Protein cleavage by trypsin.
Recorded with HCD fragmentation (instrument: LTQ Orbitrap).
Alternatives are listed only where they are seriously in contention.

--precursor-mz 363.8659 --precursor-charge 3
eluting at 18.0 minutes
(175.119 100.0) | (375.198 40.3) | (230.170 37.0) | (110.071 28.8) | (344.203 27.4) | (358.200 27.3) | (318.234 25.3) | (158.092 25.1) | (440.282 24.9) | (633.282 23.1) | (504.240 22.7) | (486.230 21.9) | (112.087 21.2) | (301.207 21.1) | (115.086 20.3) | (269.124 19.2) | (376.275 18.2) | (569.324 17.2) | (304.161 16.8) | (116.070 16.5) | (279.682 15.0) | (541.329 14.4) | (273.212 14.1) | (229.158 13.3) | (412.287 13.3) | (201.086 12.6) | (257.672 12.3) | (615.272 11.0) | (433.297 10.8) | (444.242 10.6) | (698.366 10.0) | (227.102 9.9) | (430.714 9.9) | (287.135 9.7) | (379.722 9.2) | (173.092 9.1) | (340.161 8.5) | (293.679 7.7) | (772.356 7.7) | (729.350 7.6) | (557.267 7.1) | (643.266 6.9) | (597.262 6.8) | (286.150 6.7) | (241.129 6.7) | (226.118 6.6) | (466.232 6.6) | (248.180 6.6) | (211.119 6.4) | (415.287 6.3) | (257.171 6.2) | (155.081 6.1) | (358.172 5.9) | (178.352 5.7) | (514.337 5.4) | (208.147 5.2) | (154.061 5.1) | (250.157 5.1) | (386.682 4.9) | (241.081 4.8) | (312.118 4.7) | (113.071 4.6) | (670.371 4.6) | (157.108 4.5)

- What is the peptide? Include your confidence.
  (+229.16)-AREEAER
Conf.: 99%

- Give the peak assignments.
  112.087 (R-NH3 immonium) | 157.108 (y1-H2O) | 158.092 (y1-NH3) | 173.092 (int(EA-CO)) | 175.119 (y1) | 201.086 (int(EA)) | 229.158 (b2²⁺) | 230.170 (intact tag) | 273.212 (a1) | 286.150 (y2-H2O) | 287.135 (y2-NH3) | 293.679 (b3²⁺) | 301.207 (b1) | 304.161 (y2) | 358.172 (y3-NH3) | 358.200 (b4²⁺) | 375.198 (y3) | 386.682 (y6-NH3²⁺) | 440.282 (b2-NH3) | 486.230 (y4-H2O) | 504.240 (y4) | 569.324 (b3-NH3) | 615.272 (y5-H2O) | 633.282 (y5) | 698.366 (b4-NH3) | 772.356 (y6-NH3)

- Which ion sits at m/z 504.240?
  That peak, m/z 504.240, is y4: the last 4 residues (EAER), charge 1+.